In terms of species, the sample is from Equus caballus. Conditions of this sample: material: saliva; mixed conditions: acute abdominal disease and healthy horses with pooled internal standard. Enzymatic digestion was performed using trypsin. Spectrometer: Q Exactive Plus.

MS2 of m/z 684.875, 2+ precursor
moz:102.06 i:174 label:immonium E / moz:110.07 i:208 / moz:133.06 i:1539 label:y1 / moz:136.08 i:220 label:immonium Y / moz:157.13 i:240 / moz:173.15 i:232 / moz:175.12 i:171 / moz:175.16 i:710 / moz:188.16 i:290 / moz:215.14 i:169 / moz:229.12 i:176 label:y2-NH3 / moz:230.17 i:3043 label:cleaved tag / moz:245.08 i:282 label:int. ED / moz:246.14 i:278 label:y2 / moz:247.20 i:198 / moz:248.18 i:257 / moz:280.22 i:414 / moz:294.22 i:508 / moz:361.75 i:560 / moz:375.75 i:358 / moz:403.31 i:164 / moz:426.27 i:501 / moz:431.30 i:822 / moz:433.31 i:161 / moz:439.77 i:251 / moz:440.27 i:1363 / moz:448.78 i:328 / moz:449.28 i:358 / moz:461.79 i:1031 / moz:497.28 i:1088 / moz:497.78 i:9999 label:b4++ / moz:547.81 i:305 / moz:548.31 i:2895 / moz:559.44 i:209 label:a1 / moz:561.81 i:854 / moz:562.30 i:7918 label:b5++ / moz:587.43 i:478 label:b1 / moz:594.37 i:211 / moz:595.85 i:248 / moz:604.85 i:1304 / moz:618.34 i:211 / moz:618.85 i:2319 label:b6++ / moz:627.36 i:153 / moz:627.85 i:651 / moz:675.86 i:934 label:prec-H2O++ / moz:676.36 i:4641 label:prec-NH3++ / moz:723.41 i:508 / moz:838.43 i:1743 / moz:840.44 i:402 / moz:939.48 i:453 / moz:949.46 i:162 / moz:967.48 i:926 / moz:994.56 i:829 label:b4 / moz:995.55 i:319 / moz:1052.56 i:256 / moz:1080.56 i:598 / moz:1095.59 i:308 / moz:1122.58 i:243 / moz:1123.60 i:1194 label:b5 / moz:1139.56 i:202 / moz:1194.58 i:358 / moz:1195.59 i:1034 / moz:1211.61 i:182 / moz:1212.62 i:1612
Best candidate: [+229.1629]-K[+229.1629]YEDEIN
Chance of being right: 80%
Measured neutral mass: 1367.735 Da